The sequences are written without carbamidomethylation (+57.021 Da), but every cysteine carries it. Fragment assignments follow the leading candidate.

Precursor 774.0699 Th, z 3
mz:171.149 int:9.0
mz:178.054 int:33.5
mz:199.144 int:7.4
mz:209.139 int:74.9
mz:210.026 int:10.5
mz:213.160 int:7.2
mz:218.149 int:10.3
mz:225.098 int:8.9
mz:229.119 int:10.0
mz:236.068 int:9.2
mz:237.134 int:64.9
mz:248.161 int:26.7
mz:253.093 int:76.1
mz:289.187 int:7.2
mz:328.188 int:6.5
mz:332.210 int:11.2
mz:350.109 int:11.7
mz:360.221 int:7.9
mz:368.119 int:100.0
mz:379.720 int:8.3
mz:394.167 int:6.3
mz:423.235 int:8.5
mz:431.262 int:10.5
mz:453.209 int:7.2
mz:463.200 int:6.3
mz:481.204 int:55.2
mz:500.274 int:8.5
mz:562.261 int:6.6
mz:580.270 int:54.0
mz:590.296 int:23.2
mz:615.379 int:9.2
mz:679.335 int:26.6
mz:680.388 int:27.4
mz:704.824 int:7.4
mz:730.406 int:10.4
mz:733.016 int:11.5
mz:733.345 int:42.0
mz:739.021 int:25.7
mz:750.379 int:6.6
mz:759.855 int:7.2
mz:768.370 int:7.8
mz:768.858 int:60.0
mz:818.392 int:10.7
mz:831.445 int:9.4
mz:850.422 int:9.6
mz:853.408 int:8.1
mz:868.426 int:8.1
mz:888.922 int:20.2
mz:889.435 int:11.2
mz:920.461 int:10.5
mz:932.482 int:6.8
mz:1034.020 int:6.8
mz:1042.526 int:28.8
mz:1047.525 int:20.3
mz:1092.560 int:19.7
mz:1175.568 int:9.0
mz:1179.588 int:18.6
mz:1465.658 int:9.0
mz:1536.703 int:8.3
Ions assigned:
218.15: y2 +AK
289.19: y3 +A
360.22: y4 +A
431.26: y5 +A
615.38: y7 +AI
730.41: y8 +D
831.45: y9 +T
1047.53: y11 +DT
1175.57: y12 +Q
850.42: y17^2
1042.53: y21^2
237.13: b2 +HV
379.72: b7^2
423.24: b8^2 +S
853.41: b16^2
888.92: b17^2 +A
1034.02: y21-NH3^2
332.21: b3-H2O
500.27: b10-H2O^2
209.14: a2
Sequences that fit:
* HVLGTIHSATQQDTTDAIAAAAK (0.99)
Chemical formula: C98H162N30O35; Theoretical neutral mass: 2319.1819 Da; Mass error: +2.6 ppm; Intensity explained: 30%; Bonds covered: 14 of 22; Protein match: L-glutamate gamma-semialdehyde dehydrogenase (RAM_13525, A0A9R0NV43); Protein positions: 69-91

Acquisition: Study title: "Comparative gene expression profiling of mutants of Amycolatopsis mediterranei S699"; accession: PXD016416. The sample was prepared from Amycolatopsis mediterranei S699. Proteome profiling compares wild type Amycolatopsis mediterranei S699 with the mutant DCO#34, which produces 24-desmethylrifamycin B, at 42 h and 96 h of growth to study how rifamycin and its analog are made. A strain that does not produce the analog serves as negative control. The sample: material: cells. Cleavage enzyme: trypsin. The instrument used was Q Exactive.